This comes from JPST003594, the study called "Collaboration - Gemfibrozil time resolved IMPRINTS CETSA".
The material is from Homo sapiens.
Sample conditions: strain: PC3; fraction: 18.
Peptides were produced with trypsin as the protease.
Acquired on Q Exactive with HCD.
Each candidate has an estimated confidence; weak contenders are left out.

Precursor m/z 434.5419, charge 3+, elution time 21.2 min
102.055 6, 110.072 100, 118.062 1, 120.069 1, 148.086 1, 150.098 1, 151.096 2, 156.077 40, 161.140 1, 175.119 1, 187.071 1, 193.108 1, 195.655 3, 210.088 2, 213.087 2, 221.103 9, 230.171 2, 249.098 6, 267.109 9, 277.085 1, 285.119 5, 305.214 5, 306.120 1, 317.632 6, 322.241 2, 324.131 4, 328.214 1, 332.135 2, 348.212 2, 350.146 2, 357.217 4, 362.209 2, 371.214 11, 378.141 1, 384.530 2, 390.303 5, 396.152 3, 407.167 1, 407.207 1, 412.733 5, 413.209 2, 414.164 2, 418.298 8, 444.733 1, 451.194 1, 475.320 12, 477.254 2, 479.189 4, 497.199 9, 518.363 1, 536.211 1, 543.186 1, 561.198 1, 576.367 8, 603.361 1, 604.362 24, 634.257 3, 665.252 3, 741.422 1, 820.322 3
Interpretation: (+304.21)-IGEHM(+15.99)EEH (firm, 99%)
Modified residues: a TMTpro tag on the N-terminus and oxidation on M5; Calculated monoisotopic mass: 1300.6042 Da; Precursor error: -0.3 ppm; Bonds covered: 7 of 7; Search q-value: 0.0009; Protein's organism: Homo sapiens; Measured neutral mass: 1300.604 Da; Termini: one end was not made by the enzyme; Order taken from the database: none
Assigned peaks: [(102.055, "immonium E"), (110.072, "immonium H"), (156.077, "y1"), (187.071, "internal-GE"), (267.109, "y2-H2O"), (277.085, "internal-M(+15.99)E"), (285.119, "y2"), (305.214, "whole tag"), (306.120, "internal-GEH-H2O"), (324.131, "internal-GEH"), (362.209, "b4-H2O^2"), (371.214, "b4^2"), (390.303, "a1"), (396.152, "y3-H2O"), (413.209, "precursor-CH4SO^3"), (414.164, "y3"), (418.298, "b1"), (444.733, "b5^2"), (475.320, "b2"), (497.199, "y4-CH4SO"), (543.186, "y4-H2O"), (561.198, "y4"), (576.367, "a3"), (604.362, "b3"), (634.257, "y5-CH4SO"), (741.422, "b4"), (820.322, "y7-CH4SO")]